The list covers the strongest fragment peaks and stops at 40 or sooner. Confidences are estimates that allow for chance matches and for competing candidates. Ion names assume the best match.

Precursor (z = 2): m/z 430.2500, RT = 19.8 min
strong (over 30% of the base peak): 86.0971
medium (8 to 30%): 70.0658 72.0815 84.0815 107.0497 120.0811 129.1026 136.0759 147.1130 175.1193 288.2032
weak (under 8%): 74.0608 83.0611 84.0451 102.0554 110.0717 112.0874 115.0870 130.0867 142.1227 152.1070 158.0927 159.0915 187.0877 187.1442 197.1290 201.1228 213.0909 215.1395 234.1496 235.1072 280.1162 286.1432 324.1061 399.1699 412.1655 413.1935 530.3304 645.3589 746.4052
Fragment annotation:
mz,ion
74.0608,Imm-T
84.0451,Imm-E-H2O
86.0971,Imm-L/I
102.0554,Imm-E
112.0874,Imm-R-NH3
158.0927,y1-NH3
175.1193,y1
187.1442,a2
197.1290,b2-H2O
215.1395,b2
288.2032,y2
530.3304,y4
645.3589,y5
746.4052,y6
Sequences that fit:
* LTDLEIR, near certain, 99%
Mass error: +5.1 ppm
Matched intensity: 51%
Bonds covered: 5 of 6
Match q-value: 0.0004
Taxon: Saccharomyces cerevisiae
Order not shown by the fragments: L4-E5

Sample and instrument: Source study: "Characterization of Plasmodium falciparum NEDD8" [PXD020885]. Biological source: Saccharomyces cerevisiae. The sample: strain: BY4741; material: anti-HA immunoprecipitate of cell lysate; genotype: rub1 deletion expressing HA-tagged P. falciparum NEDD8; treatment: anti-HA immunoprecipitation; medium: YPD; extract: in-gel tryptic digest. The protease here was trypsin. Acquired on Q Exactive HF with HCD.